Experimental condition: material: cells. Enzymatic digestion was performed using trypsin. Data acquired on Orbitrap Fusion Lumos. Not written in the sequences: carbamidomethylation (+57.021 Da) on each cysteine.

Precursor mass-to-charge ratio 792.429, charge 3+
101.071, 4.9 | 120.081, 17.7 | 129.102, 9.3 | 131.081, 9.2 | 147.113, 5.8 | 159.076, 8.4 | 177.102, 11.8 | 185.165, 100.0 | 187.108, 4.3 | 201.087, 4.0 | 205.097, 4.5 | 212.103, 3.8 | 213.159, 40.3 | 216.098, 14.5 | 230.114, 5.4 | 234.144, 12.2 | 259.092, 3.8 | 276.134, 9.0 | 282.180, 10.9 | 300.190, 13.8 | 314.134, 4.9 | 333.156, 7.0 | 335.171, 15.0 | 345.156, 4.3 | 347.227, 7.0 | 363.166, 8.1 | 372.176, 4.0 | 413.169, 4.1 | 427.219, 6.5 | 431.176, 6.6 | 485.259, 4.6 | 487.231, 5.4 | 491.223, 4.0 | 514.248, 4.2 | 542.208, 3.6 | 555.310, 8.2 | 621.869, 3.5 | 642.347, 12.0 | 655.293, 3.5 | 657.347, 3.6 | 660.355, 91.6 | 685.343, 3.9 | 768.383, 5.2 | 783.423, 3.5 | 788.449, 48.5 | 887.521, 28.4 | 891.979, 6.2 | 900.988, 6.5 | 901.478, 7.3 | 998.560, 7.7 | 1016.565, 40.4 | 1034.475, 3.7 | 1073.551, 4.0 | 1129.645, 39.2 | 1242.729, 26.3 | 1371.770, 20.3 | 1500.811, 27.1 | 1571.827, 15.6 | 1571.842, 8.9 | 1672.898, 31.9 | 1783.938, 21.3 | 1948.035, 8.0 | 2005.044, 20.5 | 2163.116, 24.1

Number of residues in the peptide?
Residues: 22.

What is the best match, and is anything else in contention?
{"LVSAGFQTAEELLEVKPSELSK": "99%"}

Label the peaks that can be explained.
101.07 = immonium Q; 120.08 = immonium F; 129.10 = y1-18; 131.08 = internal SA-28; 147.11 = y1; 159.08 = internal SA; 177.10 = internal GF-28; 185.17 = a2; 187.11 = internal VS; 201.09 = internal AE; 205.10 = internal GF; 212.10 = internal QT-18; 213.16 = b2; 216.10 = internal SAG; 230.11 = internal QT; 234.14 = y2; 259.09 = internal EE; 276.13 = internal FQ; 282.18 = b3-18; 300.19 = b3; 314.13 = internal PSE; 333.16 = internal GFQ; 347.23 = y3; 363.17 = internal SAGF; 372.18 = internal EEL; 427.22 = internal PSEL; 431.18 = internal TAEE; 485.26 = internal EELL; 514.25 = internal PSELS; 621.87 = y11(2+); 642.35 = y6-18; 660.36 = y6; 788.45 = y7; 887.52 = y8; 891.98 = y16-18(2+); 900.99 = y16(2+); 998.56 = y9-18; 1016.57 = y9; 1073.55 = y20-17(2+); 1129.65 = y10; 1242.73 = y11; 1371.77 = y12; 1500.81 = y13; 1571.84 = y14; 1672.90 = y15; 1783.94 = y16-17; 1948.04 = y17; 2005.04 = y18; 2163.12 = y20

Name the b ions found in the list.
b2 and b3.

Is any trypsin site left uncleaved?
Missed sites: 0.

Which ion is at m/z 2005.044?
The peak at m/z 2005.044 is assigned to y18, which represents the last 18 residues (GFQTAEELLEVKPSELSK), charge 1+.

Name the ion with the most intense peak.
The identity of the m/z 185.165 peak is a2: the first 2 residues (LV), charge 1+, minus CO.